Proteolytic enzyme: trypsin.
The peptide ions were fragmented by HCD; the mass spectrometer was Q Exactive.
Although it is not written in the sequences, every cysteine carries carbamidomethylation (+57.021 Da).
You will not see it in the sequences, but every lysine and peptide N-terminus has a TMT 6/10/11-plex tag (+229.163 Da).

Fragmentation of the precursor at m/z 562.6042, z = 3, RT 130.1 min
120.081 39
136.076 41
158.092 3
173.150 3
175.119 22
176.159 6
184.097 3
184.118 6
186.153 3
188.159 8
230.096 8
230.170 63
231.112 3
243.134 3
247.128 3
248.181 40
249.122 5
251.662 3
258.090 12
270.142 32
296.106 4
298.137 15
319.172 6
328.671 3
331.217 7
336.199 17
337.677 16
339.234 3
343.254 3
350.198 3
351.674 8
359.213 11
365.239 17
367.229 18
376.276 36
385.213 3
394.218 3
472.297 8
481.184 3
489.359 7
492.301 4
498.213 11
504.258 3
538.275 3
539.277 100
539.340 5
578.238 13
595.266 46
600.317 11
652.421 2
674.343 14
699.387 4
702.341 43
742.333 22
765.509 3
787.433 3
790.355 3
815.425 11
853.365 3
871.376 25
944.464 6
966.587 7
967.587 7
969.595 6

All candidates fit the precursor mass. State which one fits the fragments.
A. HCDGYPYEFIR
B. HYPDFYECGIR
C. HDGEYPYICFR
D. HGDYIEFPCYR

D, namely HGDYIEFPCYR. How many b and y ions match? 3 for A, 3 for B, 5 for C and 14 for D.

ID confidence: almost certain, 99%
Peaks accounted for: 175.12 (y1), 498.21 (y3), 595.27 (y4), 298.14 (y4 2+), 742.33 (y5), 871.38 (y6), 367.23 (b1), 184.12 (b1 2+), 539.28 (b3), 270.14 (b3 2+), 702.34 (b4), 351.67 (b4 2+), 815.43 (b5), 944.46 (b6), 158.09 (y1-NH3), 481.18 (y3-NH3), 578.24 (y4-NH3), 853.37 (y6-H2O), 339.23 (a1), 674.34 (a4), 787.43 (a5), 230.10 (int PC-CO), 243.13 (int IE), 258.09 (int PC), 120.08 (imm. F), 136.08 (imm. Y), 230.17 (cleaved tag)